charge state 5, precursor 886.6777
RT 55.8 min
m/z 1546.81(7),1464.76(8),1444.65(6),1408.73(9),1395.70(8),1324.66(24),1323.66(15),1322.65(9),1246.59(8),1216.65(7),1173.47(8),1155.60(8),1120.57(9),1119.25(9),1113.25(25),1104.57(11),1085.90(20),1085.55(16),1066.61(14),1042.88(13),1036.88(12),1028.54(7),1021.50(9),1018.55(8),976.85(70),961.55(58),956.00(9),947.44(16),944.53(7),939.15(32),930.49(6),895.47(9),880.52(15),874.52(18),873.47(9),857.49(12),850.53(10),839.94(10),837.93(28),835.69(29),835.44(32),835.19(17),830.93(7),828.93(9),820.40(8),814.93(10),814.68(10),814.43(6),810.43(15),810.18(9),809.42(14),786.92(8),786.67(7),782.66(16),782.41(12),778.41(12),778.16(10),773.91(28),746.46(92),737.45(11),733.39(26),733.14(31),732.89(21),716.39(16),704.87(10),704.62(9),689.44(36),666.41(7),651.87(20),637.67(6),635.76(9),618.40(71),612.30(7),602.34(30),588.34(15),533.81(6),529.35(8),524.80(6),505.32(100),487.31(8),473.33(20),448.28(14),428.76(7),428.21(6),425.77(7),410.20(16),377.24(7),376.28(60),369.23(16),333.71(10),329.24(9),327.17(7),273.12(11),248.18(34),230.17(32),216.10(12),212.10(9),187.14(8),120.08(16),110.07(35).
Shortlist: {"[TMT6plex]-GRVISHAISEHVEDAGVHSGDATLM[Oxidation]LPTQTISQGAIEK[TMT6plex]": "50%", "[TMT6plex]-GRVISH[Oxidation]AISEHVEDAGVHSGDATLMLPTQTISQGAIEK[TMT6plex]": "25%"}
Localization is not certain.
Annotated peaks (top candidate): 110.07 [imm. H]; 230.17 [whole tag]; 273.12 [internal SQG]; 327.17 [internal PTQ]; 376.28 [y1]; 428.21 [internal PTQT]; 428.76 [y6-H2O 2+]; 487.31 [y2-H2O]; 505.32 [y2]; 588.34 [y9 2+]; 618.40 [y3]; 689.44 [y4]; 746.46 [y5]; 814.43 [b13-NH3 2+]; 814.93 [b13-NH3 2+ isotope]; 857.49 [y6-NH3]; 874.52 [y6]; 939.15 [b25 3+]; 944.53 [y7-NH3]; 961.55 [y7]; 976.85 [b26 3+]; 1042.88 [b28 3+]; 1085.55 [b29 3+]; 1119.25 [b30 3+]; 1464.76 [b26 2+]

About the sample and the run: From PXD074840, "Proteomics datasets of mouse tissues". The sample under study is from Mus musculus. Sample details: strain: C57BL/6N; sex: male and female mixed in TMT set. The peptides come from proteins digested with trypsin. MS2 spectra: HCD, acquired on Orbitrap Exploris 240.